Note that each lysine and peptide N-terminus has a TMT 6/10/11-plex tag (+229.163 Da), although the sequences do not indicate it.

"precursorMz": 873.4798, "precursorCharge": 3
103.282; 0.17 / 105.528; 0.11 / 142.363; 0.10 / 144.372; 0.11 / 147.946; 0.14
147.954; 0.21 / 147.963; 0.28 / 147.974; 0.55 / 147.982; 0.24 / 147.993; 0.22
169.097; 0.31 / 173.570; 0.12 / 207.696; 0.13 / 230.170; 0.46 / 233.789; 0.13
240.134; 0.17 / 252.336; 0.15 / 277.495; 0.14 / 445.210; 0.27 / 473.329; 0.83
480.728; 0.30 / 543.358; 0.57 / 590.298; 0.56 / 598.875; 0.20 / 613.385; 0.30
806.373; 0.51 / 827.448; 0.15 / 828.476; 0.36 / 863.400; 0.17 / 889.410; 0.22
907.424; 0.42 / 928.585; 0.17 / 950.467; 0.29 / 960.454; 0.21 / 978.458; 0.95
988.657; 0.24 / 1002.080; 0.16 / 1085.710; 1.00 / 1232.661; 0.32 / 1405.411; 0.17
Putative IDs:
  TGSDSETAPAASTQPTGKPK (0.90)
Molecular formula: C103[13C]12H191N26[15N]3O39
Theoretical neutral mass: 2617.4168 Da
Mass error: +0.3 ppm
Backbone bonds with an ion: 7 of 19
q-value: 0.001
From protein: Rho GTPase-activating protein 29 (ARHGAP29, A0A8I3RYP8)
Location: 1236-1255
Precursor neutral mass: 2617.418 Da
Residues whose order the peaks leave open: T1-D4, S5-E6, P9-Q14, T16-K18, P19-K20
Ion assignments: {"1085.71": "y6+", "978.46": "b8+", "473.33": "y2+", "543.36": "y6++", "590.30": "b4+", "806.37": "b6+", "230.17": "cleaved tag", "907.42": "b7+", "169.10": "internal-AP", "613.39": "internal-PTGK", "950.47": "a8+", "988.66": "y5+", "889.41": "b7-H2O+", "960.45": "b8-H2O+", "598.88": "y7-NH3++", "240.13": "internal-APA"}

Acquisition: The material is from Canis lupus familiaris. Proteins were proteolysed with trypsin. Instrument used: Orbitrap Fusion Lumos.